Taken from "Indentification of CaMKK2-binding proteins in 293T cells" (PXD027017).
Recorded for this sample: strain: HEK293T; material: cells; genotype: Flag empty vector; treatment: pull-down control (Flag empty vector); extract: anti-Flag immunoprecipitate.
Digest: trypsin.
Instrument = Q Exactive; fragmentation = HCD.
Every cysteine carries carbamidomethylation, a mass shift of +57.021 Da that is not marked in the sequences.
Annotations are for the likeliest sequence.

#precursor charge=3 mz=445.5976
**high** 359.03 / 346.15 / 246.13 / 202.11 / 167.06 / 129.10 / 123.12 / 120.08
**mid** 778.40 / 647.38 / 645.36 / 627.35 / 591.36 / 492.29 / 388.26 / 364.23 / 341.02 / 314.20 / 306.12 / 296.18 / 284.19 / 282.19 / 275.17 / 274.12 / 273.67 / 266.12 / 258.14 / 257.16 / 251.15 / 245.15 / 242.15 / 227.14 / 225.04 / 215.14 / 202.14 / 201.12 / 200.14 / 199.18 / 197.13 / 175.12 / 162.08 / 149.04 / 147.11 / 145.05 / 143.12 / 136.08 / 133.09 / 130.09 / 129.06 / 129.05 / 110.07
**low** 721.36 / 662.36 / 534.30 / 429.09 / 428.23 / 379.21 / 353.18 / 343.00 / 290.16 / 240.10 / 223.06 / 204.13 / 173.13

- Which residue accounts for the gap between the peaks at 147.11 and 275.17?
  The difference is 128.06, which corresponds to glutamine (Q), residue mass 128.06.

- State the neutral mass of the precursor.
  Neutral mass = 3 × (m/z − 1.00728) = 1333.771 Da.

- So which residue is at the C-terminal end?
  K (lysine).

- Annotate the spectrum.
  m/z 110.07: immonium H
m/z 129.10: y1-H2O+
m/z 130.09: y1-NH3+
m/z 147.11: y1+
m/z 199.18: a2+
m/z 257.16: y2-H2O+
m/z 258.14: y2-NH3+
m/z 275.17: y2+
m/z 296.18: b5++
m/z 364.23: b3+
m/z 388.26: y3+
m/z 492.29: b4+
m/z 591.36: b5+
m/z 627.35: y5-H2O+
m/z 645.36: y5+

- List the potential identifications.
  LLHQVVEQLQK - 99%

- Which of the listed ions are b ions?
  b3, b4 and b5.

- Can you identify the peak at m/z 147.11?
  At m/z 147.11 the ion is y1+, which denotes the last residue (K), charge 1+.

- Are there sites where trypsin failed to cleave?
  No missed cleavages.